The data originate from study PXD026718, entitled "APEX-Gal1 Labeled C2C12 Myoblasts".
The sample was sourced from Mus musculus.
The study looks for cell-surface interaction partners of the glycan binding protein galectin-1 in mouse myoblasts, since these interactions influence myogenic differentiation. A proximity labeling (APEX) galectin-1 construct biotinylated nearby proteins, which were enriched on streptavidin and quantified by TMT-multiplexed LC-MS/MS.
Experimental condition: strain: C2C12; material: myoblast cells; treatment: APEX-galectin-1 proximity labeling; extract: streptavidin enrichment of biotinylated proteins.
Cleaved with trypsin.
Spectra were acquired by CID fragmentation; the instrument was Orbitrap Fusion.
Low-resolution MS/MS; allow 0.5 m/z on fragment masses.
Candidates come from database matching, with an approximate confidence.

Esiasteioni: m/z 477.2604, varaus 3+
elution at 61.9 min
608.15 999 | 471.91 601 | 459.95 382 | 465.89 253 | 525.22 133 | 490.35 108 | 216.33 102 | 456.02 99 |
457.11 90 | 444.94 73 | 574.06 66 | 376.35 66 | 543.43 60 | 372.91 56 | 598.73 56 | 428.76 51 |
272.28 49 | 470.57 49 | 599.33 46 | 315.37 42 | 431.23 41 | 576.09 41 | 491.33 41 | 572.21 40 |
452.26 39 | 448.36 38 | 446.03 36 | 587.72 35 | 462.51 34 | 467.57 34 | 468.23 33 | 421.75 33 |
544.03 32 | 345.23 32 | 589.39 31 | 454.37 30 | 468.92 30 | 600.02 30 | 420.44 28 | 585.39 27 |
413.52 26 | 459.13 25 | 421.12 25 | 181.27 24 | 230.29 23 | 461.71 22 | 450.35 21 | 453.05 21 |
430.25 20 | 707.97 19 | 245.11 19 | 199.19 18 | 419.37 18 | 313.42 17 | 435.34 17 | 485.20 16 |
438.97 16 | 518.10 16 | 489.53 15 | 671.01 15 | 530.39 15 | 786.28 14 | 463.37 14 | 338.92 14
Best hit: SQEM(+15.99)VHLVNK(+229.16)
ID confidence: fairly confident, 95%
Runners-up: none found
Modifications: oxidation on M4 and a TMT 6/10/11-plex tag on K10; Calculated mass: 1428.7598 Da; Precursor mass error: -0.3 ppm; Bond coverage: 6 of 9; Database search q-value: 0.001; Taxon: Mus musculus; Measured neutral mass: 1428.759 Da; Residues whose order the peaks leave open: S1-Q2, M4-V5, H6-L7
Annotation: 216.33 = b(2), 345.23 = b(3), 376.35 = y(1), 420.44 = y(5)²⁺, 490.35 = y(2), 491.33 = y(2) M+1, 543.43 = y(7)²⁺, 589.39 = y(3), 608.15 = y(8)²⁺